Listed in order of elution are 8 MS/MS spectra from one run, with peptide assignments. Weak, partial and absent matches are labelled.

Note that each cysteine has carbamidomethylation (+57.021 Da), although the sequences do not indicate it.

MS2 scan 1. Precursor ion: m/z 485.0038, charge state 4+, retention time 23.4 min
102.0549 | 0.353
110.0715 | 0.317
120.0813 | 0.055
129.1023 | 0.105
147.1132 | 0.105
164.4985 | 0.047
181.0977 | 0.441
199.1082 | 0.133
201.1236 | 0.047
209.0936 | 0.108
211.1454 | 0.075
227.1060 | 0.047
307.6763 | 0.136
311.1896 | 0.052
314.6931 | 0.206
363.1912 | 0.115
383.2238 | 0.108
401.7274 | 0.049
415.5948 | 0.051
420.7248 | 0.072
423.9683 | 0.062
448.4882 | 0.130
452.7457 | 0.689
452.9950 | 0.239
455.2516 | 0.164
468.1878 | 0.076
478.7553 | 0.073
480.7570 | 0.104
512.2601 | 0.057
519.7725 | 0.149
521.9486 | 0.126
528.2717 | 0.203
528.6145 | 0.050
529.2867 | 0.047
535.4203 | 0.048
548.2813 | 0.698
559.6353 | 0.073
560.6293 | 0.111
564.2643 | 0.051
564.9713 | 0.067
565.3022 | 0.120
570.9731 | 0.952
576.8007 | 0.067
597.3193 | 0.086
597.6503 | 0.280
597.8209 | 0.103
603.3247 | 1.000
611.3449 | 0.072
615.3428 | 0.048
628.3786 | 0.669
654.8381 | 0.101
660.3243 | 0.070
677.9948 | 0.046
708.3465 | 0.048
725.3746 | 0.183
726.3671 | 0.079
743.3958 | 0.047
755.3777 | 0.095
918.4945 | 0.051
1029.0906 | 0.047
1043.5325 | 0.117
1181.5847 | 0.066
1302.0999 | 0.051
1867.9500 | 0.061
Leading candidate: (ac)-SPFRVNVGEGSHPERVK, probability 0.99
Calculated mass: 1935.9915 Da
Backbone bonds with an ion: 11 of 16
Protein's organism: Homo sapiens
Marked peaks: 102.0549 (a1), 110.0715 (Imm-H), 120.0813 (Imm-F), 129.1023 (y1-H2O), 147.1132 (y1), 199.1082 (a2), 209.0936 (b2-H2O), 227.1060 (b2), 314.6931 (y5++), 363.1912 (b6-H2O++), 383.2238 (y6++), 452.7457 (y16++++), 452.9950 (y16++++ 13C), 455.2516 (y8++), 480.7570 (p-NH3++++), 512.2601 (b4-H2O), 519.7725 (y9++), 521.9486 (y14+++), 548.2813 (y10++), 570.9731 (y15+++), 597.8209 (y11++), 603.3247 (y16+++), 611.3449 (y5-NH3), 628.3786 (y5), 654.8381 (y12++), 725.3746 (b6-H2O), 726.3671 (b6-NH3), 743.3958 (b6)

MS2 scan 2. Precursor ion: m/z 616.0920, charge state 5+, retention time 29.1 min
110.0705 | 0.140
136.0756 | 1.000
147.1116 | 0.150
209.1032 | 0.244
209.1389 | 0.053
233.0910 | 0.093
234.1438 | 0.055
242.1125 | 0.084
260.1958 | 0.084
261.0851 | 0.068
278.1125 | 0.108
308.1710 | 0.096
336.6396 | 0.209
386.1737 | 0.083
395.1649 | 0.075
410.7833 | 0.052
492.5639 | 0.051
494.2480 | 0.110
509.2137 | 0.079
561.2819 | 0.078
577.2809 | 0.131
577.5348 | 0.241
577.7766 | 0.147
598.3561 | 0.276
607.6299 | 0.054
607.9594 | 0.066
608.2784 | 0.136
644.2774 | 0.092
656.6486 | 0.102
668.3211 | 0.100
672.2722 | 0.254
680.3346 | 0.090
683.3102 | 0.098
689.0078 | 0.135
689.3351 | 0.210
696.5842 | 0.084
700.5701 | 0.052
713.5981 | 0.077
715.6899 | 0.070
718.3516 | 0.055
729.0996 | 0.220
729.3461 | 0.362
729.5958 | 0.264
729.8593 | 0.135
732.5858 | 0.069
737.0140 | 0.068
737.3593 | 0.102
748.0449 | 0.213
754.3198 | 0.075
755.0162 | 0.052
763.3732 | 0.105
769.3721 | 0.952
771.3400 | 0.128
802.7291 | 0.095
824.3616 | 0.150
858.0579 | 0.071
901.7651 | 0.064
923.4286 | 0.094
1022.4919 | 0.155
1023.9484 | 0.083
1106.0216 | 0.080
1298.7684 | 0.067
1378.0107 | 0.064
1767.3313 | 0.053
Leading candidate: YNEQHVPGSPFTARVTGDDSM(ox)RMSHLK, probability 0.45; alternatively YNEQHVPGSPFTARVTGDDSMRM(ox)SHLK, probability 0.40
The doubt is over which residue is modified.
Protein's organism: Homo sapiens
Marked peaks for the first candidate: 110.0705 (Imm-H), 136.0756 (Imm-Y), 147.1116 (y1), 242.1125 (int. PGS), 260.1958 (y2), 261.0851 (b2-NH3), 278.1125 (b2), 308.1710 (y5++), 336.6396 (b5++), 386.1737 (b6++), 395.1649 (int. EQH), 494.2480 (y8-H2O++), 607.6299 (y16+++), 607.9594 (y16+++ 13C), 644.2774 (a5), 656.6486 (y17+++), 672.2722 (b5), 689.0078 (y18+++), 737.0140 (y20+++), 754.3198 (b6-NH3), 769.3721 (y21+++), 771.3400 (b6)

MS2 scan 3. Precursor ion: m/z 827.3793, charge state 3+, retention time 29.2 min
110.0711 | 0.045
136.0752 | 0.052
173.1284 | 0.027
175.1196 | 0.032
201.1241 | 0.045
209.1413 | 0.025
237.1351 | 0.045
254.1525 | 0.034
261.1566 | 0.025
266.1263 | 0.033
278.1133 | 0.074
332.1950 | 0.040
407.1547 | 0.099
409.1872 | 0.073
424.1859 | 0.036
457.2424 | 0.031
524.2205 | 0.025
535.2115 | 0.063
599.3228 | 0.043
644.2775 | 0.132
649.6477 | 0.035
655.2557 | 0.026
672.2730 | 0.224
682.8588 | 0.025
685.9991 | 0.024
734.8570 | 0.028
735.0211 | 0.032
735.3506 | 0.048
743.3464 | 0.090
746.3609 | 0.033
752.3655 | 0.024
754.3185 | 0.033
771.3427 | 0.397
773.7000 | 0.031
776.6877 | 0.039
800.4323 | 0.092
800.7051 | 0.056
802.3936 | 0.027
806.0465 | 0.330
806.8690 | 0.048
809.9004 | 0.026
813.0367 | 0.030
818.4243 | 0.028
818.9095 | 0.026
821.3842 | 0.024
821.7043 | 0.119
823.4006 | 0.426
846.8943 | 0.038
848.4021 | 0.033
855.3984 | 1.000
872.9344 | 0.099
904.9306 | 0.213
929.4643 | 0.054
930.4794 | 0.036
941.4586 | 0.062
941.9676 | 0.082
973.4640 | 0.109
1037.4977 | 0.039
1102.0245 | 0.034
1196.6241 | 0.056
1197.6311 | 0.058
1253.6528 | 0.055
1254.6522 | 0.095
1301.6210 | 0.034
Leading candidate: YNEQHVPGSPFTARVTGDDSM(ox)R, probability 0.90
Calculated mass: 2479.1186 Da
Backbone bonds with an ion: 10 of 21
Protein's organism: Homo sapiens
Marked peaks: 110.0711 (Imm-H), 136.0752 (Imm-Y), 173.1284 (int. VT-CO), 175.1196 (y1), 201.1241 (int. VT), 209.1413 (int. HV-CO), 237.1351 (int. HV), 254.1525 (int. VPG), 266.1263 (int. QH), 278.1133 (b2), 407.1547 (b3), 409.1872 (y3), 524.2205 (y4), 535.2115 (b4), 644.2775 (a5), 655.2557 (b5-NH3), 672.2730 (b5), 734.8570 (y13++), 743.3464 (a6), 754.3185 (b6-NH3), 771.3427 (b6), 806.0465 (p-CH4SO+++), 806.8690 (y15++), 821.3842 (p-H2O+++), 821.7043 (p-NH3+++), 823.4006 (y16-CH4SO++), 846.8943 (y16-NH3++), 855.3984 (y16++), 872.9344 (y17-CH4SO++), 904.9306 (y17++), 941.4586 (y18-CH4SO++), 941.9676 (y18-CH4SO++ 13C), 973.4640 (y18++), 1037.4977 (y19++), 1102.0245 (y20++)

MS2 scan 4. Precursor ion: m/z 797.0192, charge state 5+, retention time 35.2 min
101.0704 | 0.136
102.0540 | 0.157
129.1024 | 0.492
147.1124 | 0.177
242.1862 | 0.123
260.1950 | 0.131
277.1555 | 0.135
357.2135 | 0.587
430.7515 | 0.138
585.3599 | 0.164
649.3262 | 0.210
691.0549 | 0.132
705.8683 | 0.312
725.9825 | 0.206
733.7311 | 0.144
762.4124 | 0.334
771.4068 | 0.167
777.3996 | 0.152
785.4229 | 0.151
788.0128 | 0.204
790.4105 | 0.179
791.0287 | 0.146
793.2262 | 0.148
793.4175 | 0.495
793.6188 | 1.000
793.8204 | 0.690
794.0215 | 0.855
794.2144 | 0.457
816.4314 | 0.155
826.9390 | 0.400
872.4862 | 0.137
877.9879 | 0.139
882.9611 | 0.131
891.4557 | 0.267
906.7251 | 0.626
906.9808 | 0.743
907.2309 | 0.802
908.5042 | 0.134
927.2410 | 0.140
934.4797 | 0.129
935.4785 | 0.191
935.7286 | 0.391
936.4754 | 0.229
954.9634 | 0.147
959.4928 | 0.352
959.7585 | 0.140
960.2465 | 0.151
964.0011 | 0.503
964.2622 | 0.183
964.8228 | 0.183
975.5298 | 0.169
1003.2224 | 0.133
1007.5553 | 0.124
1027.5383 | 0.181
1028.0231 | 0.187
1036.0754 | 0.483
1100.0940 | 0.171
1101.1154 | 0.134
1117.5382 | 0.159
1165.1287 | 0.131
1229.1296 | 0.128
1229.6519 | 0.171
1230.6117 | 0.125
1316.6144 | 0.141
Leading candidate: KLDPAQSASRENLLEEQGSIALRQEQIDNQTRITK with an M+1 precursor, probability 0.85
Calculated mass: 3979.0723 Da
Backbone bonds with an ion: 13 of 34
Protein's organism: Homo sapiens
Marked peaks: 101.0704 (Imm-Q), 102.0540 (Imm-E), 129.1024 (y1-H2O), 147.1124 (y1), 242.1862 (b2), 357.2135 (b3), 430.7515 (y7++), 649.3262 (b12++), 691.0549 (y18+++), 705.8683 (b13++), 733.7311 (y19+++), 762.4124 (b14++), 793.2262 (p-H2O^5), 793.4175 (p-NH3^5), 793.6188 (p-NH3^5 13C), 793.8204 (p-NH3^5 13C2), 794.0215 (p-NH3^5 13C3), 826.9390 (b15++), 891.4557 (b16++), 964.8228 (b26+++), 975.5298 (y8), 1007.5553 (y17++), 1027.5383 (y18-NH3++), 1036.0754 (y18++), 1100.0940 (y19++), 1229.1296 (y21++)

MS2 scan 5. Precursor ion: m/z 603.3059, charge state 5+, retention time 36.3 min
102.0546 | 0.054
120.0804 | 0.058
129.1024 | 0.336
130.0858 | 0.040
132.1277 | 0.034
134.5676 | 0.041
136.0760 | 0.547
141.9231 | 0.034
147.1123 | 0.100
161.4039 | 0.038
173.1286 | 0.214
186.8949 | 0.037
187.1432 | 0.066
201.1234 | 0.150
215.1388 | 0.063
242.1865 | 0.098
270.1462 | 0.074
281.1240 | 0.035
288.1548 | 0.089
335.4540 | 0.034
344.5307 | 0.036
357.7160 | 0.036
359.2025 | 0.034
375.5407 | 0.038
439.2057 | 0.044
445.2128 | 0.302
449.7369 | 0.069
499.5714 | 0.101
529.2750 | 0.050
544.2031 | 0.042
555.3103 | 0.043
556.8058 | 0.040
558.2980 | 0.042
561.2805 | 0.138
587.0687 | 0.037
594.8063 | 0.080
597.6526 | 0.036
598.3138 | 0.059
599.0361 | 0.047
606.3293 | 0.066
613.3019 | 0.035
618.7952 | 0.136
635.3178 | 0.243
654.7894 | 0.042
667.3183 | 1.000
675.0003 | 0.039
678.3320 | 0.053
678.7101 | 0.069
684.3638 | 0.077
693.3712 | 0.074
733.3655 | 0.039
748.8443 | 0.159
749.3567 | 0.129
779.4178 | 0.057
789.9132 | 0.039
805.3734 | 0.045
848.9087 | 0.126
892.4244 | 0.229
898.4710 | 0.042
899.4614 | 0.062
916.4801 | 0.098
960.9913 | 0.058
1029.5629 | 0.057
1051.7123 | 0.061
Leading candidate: LKPDTPYTITVSSLYPDGEGGRM(ox)TGRGK, probability 0.90
Calculated mass: 3011.5022 Da
Backbone bonds with an ion: 12 of 27
Protein's organism: Homo sapiens
Marked peaks: 102.0546 (Imm-E), 129.1024 (y1-H2O), 130.0858 (y1-NH3), 136.0760 (Imm-Y), 147.1123 (y1), 173.1286 (int. TV-CO), 187.1432 (int. TI-CO), 201.1234 (int. TV), 215.1388 (int. TI), 242.1865 (b2), 270.1462 (int. TVS-H2O), 288.1548 (int. TVS), 445.2128 (y13+++), 449.7369 (b8-H2O++), 499.5714 (y14+++), 529.2750 (y11-CH4SO++), 555.3103 (b5), 556.8058 (b10-H2O++), 561.2805 (y11++), 606.3293 (b11-H2O++), 618.7952 (y12++), 635.3178 (y13-CH4SO++), 667.3183 (y13++), 693.3712 (b13-H2O++), 733.3655 (y21+++), 748.8443 (y14++), 848.9087 (y16++), 892.4244 (y17++), 898.4710 (b8-H2O), 899.4614 (b8-NH3), 916.4801 (b8), 1029.5629 (b9)

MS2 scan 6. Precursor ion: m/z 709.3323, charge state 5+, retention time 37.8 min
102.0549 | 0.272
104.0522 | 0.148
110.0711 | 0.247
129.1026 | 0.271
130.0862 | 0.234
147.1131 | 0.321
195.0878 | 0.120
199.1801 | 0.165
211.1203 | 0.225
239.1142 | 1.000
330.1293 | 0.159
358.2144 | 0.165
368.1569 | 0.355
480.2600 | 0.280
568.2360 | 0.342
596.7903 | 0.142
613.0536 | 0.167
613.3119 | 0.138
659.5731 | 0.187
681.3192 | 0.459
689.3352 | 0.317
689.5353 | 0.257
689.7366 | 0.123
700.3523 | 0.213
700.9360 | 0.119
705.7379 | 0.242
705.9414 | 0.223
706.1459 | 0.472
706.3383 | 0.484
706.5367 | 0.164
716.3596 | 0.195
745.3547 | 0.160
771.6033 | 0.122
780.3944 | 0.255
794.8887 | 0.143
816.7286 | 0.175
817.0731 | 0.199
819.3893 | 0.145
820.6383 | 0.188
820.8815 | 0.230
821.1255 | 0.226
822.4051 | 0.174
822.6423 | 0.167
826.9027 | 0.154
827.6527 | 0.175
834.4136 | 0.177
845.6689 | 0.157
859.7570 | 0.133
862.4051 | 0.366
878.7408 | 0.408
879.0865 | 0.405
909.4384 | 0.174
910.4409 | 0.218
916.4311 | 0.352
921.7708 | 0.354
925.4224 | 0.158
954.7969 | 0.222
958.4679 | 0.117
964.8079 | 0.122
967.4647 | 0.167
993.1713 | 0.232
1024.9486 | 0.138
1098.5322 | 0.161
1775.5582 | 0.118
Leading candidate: THEAEIVEGEN(deam)HTYCIRFVPAEMGTHTVSVK, probability 0.60; alternatively THEAEIVEGENHTYCIRFVPAEMGTHTVSVK with an M+1 precursor, probability 0.25
The 1 Da shift has two readings: isotope or deamidation.
Protein's organism: Homo sapiens
Marked peaks for the first candidate: 102.0549 (Imm-E), 104.0522 (Imm-M), 110.0711 (Imm-H), 129.1026 (y1-H2O), 130.0862 (y1-NH3), 147.1131 (y1), 211.1203 (a2), 239.1142 (b2), 330.1293 (int. EAE), 368.1569 (b3), 480.2600 (y9++), 568.2360 (b5), 681.3192 (b6), 705.7379 (p-H2O^5), 705.9414 (p-NH3^5), 706.1459 (p-NH3^5 13C), 780.3944 (b7), 816.7286 (y21+++), 859.7570 (y22+++), 878.7408 (y23+++), 909.4384 (b8), 921.7708 (y24+++), 954.7969 (y25+++), 1098.5322 (y19++)

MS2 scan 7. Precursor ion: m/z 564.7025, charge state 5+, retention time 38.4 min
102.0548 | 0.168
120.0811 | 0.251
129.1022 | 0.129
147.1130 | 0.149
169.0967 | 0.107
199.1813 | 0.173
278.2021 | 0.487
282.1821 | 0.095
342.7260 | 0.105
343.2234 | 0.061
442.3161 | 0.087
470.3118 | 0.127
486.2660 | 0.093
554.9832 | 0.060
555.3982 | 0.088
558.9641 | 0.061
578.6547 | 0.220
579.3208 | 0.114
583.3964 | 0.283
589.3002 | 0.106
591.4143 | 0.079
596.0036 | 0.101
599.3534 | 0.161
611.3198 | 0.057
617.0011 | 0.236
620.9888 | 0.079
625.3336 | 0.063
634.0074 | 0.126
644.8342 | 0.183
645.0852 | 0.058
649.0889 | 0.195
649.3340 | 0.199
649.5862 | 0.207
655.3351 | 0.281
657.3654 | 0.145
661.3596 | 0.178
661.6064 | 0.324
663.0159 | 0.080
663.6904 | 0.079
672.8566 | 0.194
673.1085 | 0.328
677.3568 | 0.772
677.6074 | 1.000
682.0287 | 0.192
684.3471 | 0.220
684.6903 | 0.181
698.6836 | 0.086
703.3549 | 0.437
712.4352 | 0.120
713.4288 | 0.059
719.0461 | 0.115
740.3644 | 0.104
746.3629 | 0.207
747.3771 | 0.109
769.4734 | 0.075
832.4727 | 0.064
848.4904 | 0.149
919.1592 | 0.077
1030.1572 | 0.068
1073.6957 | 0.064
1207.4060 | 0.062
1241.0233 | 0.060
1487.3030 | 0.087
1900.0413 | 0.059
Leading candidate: ILRSLEGSDDAVLLQRRLDNM(ox)NFK, probability 0.90
Calculated mass: 2818.4760 Da
Backbone bonds with an ion: 9 of 23
Protein's organism: Homo sapiens
Marked peaks: 102.0548 (Imm-E), 120.0811 (Imm-F), 129.1022 (y1-H2O), 147.1130 (y1), 199.1813 (a2), 442.3161 (a4), 470.3118 (b4), 486.2660 (b9++), 554.9832 (y13+++), 555.3982 (a5), 578.6547 (y14+++), 583.3964 (b5), 617.0011 (y15+++), 655.3351 (y16+++), 684.3471 (y17+++), 703.3549 (y18+++), 712.4352 (b6), 746.3629 (y19+++)

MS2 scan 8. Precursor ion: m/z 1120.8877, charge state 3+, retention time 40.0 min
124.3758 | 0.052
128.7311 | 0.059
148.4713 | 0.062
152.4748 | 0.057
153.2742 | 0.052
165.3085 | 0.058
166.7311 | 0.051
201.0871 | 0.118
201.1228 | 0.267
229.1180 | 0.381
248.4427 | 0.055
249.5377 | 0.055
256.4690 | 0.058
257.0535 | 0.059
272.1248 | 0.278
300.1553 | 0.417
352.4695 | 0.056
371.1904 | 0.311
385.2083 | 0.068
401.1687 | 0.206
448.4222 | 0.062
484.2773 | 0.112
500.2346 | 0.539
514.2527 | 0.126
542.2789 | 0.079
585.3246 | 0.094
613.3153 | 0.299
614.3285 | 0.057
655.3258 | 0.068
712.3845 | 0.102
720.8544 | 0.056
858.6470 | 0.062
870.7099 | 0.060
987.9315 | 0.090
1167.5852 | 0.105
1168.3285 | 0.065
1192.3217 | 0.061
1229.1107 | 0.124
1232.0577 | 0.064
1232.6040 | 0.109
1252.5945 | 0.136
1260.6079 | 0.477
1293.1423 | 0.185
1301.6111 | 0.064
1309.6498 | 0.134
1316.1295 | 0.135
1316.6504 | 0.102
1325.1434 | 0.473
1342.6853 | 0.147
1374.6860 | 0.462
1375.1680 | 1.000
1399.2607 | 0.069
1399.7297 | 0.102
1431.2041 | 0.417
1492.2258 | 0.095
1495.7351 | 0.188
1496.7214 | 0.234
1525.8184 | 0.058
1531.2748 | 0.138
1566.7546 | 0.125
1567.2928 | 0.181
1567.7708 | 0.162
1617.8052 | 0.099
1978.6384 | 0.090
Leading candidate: VEAAEIVEGEDSAYSVRFVPQEM(ox)GPHTVAVK, probability 0.90
Calculated mass: 3359.6344 Da
Backbone bonds with an ion: 9 of 30
Protein's organism: Homo sapiens
Marked peaks: 201.0871 (int. EA), 201.1228 (a2), 229.1180 (b2), 272.1248 (int. EAA), 300.1553 (b3), 371.1904 (b4), 385.2083 (int. AAEI), 401.1687 (int. EAAE), 500.2346 (b5), 585.3246 (a6), 613.3153 (b6), 655.3258 (y12++), 712.3845 (b7), 1167.5852 (y21++), 1260.6079 (y23++), 1309.6498 (y12), 1316.1295 (y24-H2O++), 1325.1434 (y24++), 1374.6860 (y25++), 1431.2041 (y26++), 1495.7351 (y27++), 1531.2748 (y28++), 1566.7546 (y29++)

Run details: Material from Homo sapiens was analysed. Enzyme used for proteolysis: trypsin. The fragmentation method was HCD.